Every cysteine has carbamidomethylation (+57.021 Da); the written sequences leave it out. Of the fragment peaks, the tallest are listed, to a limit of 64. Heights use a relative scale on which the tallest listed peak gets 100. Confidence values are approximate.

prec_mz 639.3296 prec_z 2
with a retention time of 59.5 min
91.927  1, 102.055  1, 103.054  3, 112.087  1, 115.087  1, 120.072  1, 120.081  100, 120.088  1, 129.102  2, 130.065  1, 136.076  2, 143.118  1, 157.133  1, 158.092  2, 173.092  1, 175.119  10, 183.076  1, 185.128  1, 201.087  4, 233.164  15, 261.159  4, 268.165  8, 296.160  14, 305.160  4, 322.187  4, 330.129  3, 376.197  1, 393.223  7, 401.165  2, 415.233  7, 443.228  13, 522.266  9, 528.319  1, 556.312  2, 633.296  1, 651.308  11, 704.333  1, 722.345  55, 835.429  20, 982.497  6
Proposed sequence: [Gln->pyro-Glu]-QAIFIAEEAFR (99%)
Modifications: cyclisation to pyroglutamate on the N-terminus
Formula: C60H88N14O17
Error: -0.4 ppm
Protein match: Proline dipeptidase (COPRO5265_0773, B5Y8M3)
Taxon: Coprothermobacter proteolyticus
Observed mass: 1276.645 Da
Order not shown by the fragments: Q1-A2
Ion assignments:
91.927  1 n/a, 102.055  1 imm(E), 103.054  3 n/a, 112.087  1 imm(R-NH3), 115.087  1 n/a, 120.072  1 n/a, 120.081  100 imm(F), 120.088  1 n/a, 129.102  2 n/a, 130.065  1 n/a, 136.076  2 n/a, 143.118  1 n/a, 157.133  1 internal AI-CO, 158.092  2 y1-NH3, 173.092  1 internal AE-CO, 175.119  10 y1, 183.076  1 b2, 185.128  1 internal AI, 201.087  4 internal AE, 233.164  15 internal IF-CO, 261.159  4 internal IF, 268.165  8 a3, 296.160  14 b3, 305.160  4 y2-NH3, 322.187  4 y2, 330.129  3 internal AEE, 376.197  1 y3-NH3, 393.223  7 y3, 401.165  2 internal AEEA, 415.233  7 a4, 443.228  13 b4, 522.266  9 y4, 528.319  1 a5, 556.312  2 b5, 633.296  1 y5-H2O, 651.308  11 y5, 704.333  1 y6-H2O, 722.345  55 y6, 835.429  20 y7, 982.497  6 y8

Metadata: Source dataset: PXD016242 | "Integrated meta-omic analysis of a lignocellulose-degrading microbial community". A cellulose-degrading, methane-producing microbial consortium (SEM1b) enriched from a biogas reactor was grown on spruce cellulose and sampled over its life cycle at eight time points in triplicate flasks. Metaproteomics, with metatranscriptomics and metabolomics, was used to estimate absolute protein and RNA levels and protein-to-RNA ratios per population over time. Recorded for this sample: organism: SEM1b microbial consortium (Ruminiclostridium thermocellum, Coprothermobacter proteolyticus, Methanothermobacter thermautotrophicus and others); material: cells from culture; medium: spruce cellulose medium; time: 13 h. Proteolytic enzyme: trypsin. Recorded with HCD fragmentation (instrument: Q Exactive).